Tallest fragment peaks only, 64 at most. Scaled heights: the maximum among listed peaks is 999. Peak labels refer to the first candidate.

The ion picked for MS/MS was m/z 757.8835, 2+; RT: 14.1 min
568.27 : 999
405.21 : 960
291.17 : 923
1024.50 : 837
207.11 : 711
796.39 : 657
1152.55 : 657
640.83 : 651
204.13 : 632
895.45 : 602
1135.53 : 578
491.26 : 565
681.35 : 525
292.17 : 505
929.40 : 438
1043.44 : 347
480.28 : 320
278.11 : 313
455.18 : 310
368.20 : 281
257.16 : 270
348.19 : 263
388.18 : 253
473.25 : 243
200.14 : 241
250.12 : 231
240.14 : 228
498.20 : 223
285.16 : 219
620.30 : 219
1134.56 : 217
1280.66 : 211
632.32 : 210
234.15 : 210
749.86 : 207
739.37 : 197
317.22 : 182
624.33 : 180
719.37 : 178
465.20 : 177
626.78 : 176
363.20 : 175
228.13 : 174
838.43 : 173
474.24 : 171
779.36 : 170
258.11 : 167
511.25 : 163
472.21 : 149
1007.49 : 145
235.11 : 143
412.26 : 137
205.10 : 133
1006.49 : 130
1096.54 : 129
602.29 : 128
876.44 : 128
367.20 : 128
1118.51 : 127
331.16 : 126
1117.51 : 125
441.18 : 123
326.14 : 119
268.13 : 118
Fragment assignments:
mz,ion
204.13,y1
207.11,a2
235.11,b2
250.12,internal YN-CO
257.16,internal KQ
258.11,internal QE
278.11,internal YN
291.17,y2
292.17,internal YK
363.20,b3
388.18,y3-NH3
405.21,y3
472.21,internal QEVD
473.25,b4-H2O
491.26,b4
568.27,y4
620.30,b5
632.32,y10-NH3^2+
640.83,y10^2+
681.35,y5
719.37,b6
779.36,y6-NH3
796.39,y6
895.45,y7
1006.49,y8-H2O
1007.49,y8-H2O isotope
1024.50,y8
1135.53,y9-NH3
1152.55,y9
Possible sequences:
1) AYKQEVDLYNSK(cam) (more likely than not, 75%)

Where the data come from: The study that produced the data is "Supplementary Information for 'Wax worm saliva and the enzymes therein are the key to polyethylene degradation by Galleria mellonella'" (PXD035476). Organism of origin: Galleria mellonella. Experimental condition: material: saliva; time: larva; medium: beeswax. Cleavage enzyme: trypsin. Data acquired on Q Exactive HF.